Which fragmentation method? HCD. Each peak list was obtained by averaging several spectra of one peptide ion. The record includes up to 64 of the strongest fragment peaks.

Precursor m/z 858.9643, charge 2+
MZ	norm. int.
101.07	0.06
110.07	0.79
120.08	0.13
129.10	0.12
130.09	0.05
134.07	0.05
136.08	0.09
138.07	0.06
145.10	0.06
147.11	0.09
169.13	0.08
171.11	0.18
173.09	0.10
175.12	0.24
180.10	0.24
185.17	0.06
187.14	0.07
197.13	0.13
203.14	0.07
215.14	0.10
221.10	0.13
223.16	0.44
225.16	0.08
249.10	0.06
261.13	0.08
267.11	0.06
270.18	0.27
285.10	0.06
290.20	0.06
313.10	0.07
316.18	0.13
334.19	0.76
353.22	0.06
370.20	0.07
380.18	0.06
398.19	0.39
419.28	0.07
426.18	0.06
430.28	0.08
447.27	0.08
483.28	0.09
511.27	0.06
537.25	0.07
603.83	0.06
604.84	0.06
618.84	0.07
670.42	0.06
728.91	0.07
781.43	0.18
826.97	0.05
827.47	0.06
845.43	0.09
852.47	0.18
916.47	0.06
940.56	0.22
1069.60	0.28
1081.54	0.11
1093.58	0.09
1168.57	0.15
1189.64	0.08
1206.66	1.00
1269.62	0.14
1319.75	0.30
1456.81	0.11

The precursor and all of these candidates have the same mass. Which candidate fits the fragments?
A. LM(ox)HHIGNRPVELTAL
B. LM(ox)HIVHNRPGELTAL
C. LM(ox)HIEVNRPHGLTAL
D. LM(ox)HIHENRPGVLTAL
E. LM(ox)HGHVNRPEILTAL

The answer is D.

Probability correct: 99%
Fragment annotation:
- imm(H), 110.07
- b2-CH4SO, 197.13
- y2, 203.14
- b2, 261.13
- int(GVL), 270.18
- b3-CH4SO, 334.19
- b3-H2O, 380.18
- b3, 398.19
- b4-CH4SO, 447.27
- a4, 483.28
- b4, 511.27
- int(HENR), 537.25
- y11²⁺, 603.83
- y7, 670.42
- y13²⁺, 728.91
- parent-CH4SO²⁺, 826.97
- parent-CH4SO²⁺+i, 827.47
- y9, 940.56
- y10, 1069.60
- y11-NH3, 1189.64
- y11, 1206.66
- y12, 1319.75
- y13, 1456.81